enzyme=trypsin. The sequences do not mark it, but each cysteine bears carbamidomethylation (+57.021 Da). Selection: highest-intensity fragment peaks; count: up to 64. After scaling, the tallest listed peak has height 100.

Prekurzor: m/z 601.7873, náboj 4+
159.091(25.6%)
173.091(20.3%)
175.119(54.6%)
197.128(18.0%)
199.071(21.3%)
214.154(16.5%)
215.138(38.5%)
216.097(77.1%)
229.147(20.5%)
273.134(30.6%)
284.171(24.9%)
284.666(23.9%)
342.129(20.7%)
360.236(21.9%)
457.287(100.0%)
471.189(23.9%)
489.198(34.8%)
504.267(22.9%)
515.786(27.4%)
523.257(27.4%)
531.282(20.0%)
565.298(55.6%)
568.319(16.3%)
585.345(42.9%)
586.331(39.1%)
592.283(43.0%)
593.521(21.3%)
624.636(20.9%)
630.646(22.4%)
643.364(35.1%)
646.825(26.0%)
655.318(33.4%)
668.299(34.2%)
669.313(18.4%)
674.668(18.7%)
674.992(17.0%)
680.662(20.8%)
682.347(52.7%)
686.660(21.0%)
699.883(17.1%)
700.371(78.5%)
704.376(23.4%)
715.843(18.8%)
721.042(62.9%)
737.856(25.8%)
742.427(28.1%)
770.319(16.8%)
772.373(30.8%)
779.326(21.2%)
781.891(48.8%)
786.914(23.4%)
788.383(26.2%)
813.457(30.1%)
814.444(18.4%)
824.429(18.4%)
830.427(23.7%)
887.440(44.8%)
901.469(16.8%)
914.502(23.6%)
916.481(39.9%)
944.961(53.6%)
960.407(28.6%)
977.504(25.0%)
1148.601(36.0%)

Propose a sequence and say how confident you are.
TNNWDNSSSHISFTIDQPGKR
How sure: 0.99
Could also be: n/a

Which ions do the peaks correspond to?
- 159.091: imm. W
- 175.119: y(1)
- 199.071: b(2)-NH3
- 216.097: b(2)
- 229.147: y(4) 2+
- 284.666: y(5)-NH3 2+
- 360.236: y(3)
- 457.287: y(4)
- 568.319: y(5)-NH3
- 585.345: y(5)
- 699.883: y(12) 2+
- 700.371: y(6)
- 786.914: y(14) 2+
- 813.457: y(7)
- 830.427: y(15) 2+
- 887.440: y(16) 2+
- 914.502: y(8)
- 944.961: y(17) 2+
- 1148.601: y(10)

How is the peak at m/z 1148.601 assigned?
At m/z 1148.601: y(10), corresponding to the last 10 residues (SFTIDQPGKR), charge 1+.